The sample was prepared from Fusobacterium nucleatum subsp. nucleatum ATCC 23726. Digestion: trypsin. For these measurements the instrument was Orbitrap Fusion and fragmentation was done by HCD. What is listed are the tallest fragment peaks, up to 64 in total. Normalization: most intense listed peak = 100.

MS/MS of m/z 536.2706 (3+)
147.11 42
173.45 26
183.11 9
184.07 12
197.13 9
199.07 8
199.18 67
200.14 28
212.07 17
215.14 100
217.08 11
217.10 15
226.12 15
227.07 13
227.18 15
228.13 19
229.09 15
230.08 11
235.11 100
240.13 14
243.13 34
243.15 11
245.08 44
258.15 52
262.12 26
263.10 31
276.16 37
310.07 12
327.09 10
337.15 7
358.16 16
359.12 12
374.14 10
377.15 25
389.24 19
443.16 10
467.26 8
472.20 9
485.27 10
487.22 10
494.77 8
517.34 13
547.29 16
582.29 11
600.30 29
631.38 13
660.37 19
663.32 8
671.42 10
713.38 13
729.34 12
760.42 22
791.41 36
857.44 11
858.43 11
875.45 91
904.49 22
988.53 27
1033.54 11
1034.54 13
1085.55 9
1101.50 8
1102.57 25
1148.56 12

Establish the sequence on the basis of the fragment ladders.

The precursor is at m/z 536.2706, its charge is 3+, and its neutral mass is 1605.790 Da.

With water plus a proton (19.018) as the starting point, the y ladder from the C-terminus reads:
y1 147.11: +128.09 = K
y2 276.16: +129.05 = E
y3 389.24: +113.08 = L/I
y4 517.34: +128.10 = K
y5 631.38: +114.04 = N
y6 760.42: +129.04 = E
y7 875.45: +115.03 = D
y8 988.53: +113.08 = L/I
y9 1102.57: +114.04 = N
The last y ion falls 504.23 short of MH+, which corresponds to a gap, left open

The b series is read from the N-terminus and starts from a proton (1.007):
b2 243.13: +242.12 = possibly E + L/I, or K + N
b3 358.16: +115.03 = D

Joining the ladders at b 358.16 and y 1102.57: 147.07 = F

Partial sequence: (242.12 Da)DFNLDENKLEK. L is written for L/I.

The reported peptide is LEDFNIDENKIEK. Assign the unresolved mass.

LE weighs 242.127, for the gap of 242.12.
Calculated mass 1605.789 Da; observed 1605.790 Da.

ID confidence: firm
Peak assignments: {"y1": 147.11, "a2": 215.14, "b2": 243.13, "y2-H2O": 258.15, "y2": 276.16, "b3": 358.16, "internal DEN": 359.12, "internal DFN": 377.15, "y3": 389.24, "internal NIDE": 472.20, "internal ENKI": 485.27, "b4-H2O": 487.22, "y8²⁺": 494.77, "y4": 517.34, "y5": 631.38, "y6": 760.42, "y7-H2O": 857.44, "y7-NH3": 858.43, "y7": 875.45, "y8": 988.53, "y9-NH3": 1085.55, "y9": 1102.57}
Likely also present: LLNNDELMIRDEK/3 at m/z 534.94, with b2 227.18, y4 547.29, y5 660.37, y6 791.41, y7 904.49, y8 1033.54, y9 1148.56